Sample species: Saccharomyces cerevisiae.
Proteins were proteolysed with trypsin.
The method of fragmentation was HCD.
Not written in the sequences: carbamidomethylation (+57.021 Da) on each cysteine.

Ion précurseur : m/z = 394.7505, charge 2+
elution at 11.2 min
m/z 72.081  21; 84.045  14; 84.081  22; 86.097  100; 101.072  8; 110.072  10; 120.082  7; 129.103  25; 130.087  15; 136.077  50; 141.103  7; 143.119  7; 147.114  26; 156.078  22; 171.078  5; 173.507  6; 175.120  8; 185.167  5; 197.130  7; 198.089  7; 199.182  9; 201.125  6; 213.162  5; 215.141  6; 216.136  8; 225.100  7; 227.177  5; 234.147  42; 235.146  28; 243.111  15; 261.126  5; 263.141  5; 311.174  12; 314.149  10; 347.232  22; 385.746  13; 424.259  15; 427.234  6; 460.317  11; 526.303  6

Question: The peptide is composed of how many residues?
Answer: Number of residues: 7.

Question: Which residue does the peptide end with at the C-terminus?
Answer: It is lysine (K).

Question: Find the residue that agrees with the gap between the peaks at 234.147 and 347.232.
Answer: The interval measures 113.085 and matches leucine or isoleucine (L/I), residue mass 113.084.

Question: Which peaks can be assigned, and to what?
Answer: 147.114 y1 +K, 234.147 y2 +S, 347.232 y3 +I, 460.317 y4 +I, 129.103 y1-H2O, 130.087 y1-NH3, 216.136 y2-H2O, 198.089 b2-H2O, 311.174 b3-H2O, 424.259 b4-H2O, 101.072 a1, 385.746 parent-H2O++, 199.182 LI-CO internal, 201.125 SL internal, 227.177 LI internal, 84.045 imm. Q-NH3, 84.081 imm. K-NH3, 86.097 imm. L/I

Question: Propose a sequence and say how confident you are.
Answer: QSLIISK
Posterior probability: 95%

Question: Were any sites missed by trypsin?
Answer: Zero.